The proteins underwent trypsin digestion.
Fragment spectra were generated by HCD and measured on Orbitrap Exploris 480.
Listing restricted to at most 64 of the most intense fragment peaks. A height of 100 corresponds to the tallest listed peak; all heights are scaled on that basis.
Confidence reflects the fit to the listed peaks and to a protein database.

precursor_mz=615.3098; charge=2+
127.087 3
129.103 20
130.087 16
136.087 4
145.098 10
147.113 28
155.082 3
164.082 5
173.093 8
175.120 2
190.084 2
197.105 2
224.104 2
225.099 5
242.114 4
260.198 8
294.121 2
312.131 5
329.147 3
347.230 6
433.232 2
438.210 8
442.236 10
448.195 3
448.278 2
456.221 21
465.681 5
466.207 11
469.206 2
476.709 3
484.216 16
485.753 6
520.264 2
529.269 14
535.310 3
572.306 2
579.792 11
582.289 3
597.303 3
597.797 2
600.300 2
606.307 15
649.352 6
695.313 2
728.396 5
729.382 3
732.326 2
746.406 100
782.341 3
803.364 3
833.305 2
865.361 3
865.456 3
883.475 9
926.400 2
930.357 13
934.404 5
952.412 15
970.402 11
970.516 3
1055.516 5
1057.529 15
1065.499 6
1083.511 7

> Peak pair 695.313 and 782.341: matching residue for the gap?
Observed difference: 87.028. Matching residue: serine (S). Residue mass: 87.032.

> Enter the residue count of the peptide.
12 residues long.

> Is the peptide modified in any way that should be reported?
None to report.

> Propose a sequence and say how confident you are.
ATSSHPNSTSLK
Conf.: 99%

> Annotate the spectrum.
m/z 746.406: y7
m/z 147.113: y1
m/z 456.221: a5
m/z 129.103: y1-H2O
m/z 484.216: b5
m/z 130.087: y1-NH3
m/z 606.307: parent-H2O++
m/z 1057.529: y10
m/z 952.412: b10-H2O
m/z 529.269: y10++
m/z 579.792: y11++
m/z 466.207: b5-H2O
m/z 442.236: y8++
m/z 145.098: a2
m/z 173.093: b2
m/z 260.198: y2
m/z 1083.511: b11
m/z 649.352: y6
m/z 1065.499: b11-H2O
m/z 347.230: y3
m/z 485.753: y9++
m/z 225.099: internal-SH
m/z 728.396: y7-H2O
m/z 1055.516: a11
m/z 312.131: internal-SSH
m/z 242.114: b3-H2O
m/z 155.082: b2-H2O
m/z 535.310: y5
m/z 782.341: b8
m/z 729.382: y7-NH3
m/z 329.147: b4-H2O
m/z 865.456: y8-H2O
m/z 476.709: b10-H2O++
m/z 294.121: internal-SSH-H2O
m/z 197.105: internal-SH-CO
m/z 695.313: b7
m/z 448.278: y4
m/z 433.232: y8-H2O++
m/z 520.264: y10-H2O++
m/z 600.300: internal-PNSTSL